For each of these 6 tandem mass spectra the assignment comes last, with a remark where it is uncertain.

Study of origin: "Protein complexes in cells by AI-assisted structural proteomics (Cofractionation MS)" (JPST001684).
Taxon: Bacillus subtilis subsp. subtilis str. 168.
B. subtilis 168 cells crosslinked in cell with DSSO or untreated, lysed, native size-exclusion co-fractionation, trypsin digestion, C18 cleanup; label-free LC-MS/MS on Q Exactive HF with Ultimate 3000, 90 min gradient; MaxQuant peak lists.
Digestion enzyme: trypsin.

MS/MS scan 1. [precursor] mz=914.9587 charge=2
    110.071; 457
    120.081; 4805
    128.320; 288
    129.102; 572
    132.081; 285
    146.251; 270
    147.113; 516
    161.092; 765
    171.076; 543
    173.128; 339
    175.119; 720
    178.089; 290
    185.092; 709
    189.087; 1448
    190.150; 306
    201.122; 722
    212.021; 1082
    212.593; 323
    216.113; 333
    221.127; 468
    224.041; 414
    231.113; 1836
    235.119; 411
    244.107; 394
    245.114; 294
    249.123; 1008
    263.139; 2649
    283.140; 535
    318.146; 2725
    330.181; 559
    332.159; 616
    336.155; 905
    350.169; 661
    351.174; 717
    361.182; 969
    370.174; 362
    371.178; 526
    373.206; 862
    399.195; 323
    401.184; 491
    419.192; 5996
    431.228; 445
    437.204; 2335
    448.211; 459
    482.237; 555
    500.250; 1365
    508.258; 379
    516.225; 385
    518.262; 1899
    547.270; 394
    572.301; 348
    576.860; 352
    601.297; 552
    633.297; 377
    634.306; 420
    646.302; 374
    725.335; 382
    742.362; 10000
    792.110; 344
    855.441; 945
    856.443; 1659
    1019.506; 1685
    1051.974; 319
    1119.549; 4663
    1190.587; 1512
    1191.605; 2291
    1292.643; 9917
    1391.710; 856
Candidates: unassigned

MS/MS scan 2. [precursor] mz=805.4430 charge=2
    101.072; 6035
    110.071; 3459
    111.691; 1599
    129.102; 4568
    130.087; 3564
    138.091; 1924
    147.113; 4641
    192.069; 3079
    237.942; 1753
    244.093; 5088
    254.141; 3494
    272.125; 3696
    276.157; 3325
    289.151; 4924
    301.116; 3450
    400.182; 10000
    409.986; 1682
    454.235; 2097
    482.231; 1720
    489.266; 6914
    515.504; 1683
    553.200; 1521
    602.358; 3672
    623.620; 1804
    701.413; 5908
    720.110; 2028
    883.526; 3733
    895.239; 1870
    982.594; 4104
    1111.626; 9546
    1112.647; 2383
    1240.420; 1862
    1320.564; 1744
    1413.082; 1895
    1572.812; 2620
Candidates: no confident match

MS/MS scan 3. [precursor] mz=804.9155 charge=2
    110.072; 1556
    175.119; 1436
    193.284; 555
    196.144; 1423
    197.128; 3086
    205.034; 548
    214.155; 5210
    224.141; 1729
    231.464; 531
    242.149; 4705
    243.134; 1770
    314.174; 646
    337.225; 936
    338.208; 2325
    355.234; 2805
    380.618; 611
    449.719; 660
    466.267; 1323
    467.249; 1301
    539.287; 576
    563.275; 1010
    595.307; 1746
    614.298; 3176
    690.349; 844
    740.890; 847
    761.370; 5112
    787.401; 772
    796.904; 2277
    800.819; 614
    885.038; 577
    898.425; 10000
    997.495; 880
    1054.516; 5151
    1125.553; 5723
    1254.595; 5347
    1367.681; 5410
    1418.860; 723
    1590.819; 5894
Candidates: not identified

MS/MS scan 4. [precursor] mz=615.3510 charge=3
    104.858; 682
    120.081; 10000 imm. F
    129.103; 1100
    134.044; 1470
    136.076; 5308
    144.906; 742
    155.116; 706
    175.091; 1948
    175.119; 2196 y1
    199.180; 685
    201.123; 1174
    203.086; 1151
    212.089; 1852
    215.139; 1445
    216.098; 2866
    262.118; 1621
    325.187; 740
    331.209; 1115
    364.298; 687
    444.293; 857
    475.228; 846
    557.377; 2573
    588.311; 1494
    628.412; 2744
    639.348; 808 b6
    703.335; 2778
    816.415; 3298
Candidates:
  [Acetyl]-NIAQVAKQFGLTAATLR (30%)
  another sequence or form (70%)

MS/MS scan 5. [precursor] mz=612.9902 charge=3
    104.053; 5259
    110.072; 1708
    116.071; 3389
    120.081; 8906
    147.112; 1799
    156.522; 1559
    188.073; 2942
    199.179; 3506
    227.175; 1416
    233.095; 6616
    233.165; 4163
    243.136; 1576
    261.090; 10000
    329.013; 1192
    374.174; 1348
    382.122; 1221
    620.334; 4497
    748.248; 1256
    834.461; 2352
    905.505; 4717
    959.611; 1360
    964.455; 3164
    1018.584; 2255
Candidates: no peptide assigned

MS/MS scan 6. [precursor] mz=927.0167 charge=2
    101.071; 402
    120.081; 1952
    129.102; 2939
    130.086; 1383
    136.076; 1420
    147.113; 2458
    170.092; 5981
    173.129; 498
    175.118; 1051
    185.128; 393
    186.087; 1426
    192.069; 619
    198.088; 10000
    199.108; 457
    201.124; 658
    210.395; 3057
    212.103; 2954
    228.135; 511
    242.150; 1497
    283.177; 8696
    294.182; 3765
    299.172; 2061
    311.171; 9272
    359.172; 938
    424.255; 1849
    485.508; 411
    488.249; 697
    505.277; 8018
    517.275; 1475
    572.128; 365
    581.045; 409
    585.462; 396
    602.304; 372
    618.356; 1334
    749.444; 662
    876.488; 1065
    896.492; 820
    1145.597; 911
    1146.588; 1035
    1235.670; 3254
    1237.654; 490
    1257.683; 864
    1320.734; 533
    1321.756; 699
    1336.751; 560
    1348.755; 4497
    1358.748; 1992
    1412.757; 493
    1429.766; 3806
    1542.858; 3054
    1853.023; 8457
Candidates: none found